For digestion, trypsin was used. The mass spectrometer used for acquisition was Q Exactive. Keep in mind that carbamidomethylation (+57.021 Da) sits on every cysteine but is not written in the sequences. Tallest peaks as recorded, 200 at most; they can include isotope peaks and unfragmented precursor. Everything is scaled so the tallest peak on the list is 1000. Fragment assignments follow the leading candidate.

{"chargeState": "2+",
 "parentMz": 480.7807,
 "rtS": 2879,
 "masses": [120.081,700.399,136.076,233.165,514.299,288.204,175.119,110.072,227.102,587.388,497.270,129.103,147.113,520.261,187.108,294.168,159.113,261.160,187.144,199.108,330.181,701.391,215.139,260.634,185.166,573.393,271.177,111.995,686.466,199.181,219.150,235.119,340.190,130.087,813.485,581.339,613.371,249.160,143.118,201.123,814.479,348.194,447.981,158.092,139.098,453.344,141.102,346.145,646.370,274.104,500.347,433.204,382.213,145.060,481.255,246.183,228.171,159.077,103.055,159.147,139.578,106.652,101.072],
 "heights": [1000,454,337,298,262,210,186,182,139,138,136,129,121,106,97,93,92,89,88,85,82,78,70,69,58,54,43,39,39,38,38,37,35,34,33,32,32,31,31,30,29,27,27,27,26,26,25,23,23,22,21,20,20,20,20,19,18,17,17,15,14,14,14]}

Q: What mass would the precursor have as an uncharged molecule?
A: 959.547 Da, obtained as 2 × (m/z − 1.00728).

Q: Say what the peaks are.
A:
mz,ion
175.12,y1
288.20,y2
514.30,y4
613.37,y5
700.40,y6
813.49,y7
261.16,b2
348.19,b3
158.09,y1-NH3
271.18,y2-NH3
497.27,y4-NH3
330.18,b3-H2O
233.17,a2
159.11,int(SV-CO)
187.11,int(SV)
199.11,int(PE-CO)
201.12,int(LS)
227.10,int(PE)
340.19,int(PEL)
120.08,imm F

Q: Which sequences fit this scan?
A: FLSVPELR (99%)

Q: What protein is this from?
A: Orotate phosphoribosyltransferase (pyrE, S5ZPT2, Treponema pedis), residues 54 to 61.

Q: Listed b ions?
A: b2 and b3.

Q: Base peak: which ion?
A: The peak at m/z 120.081 is the ion imm F, which here means the immonium ion of phenylalanine.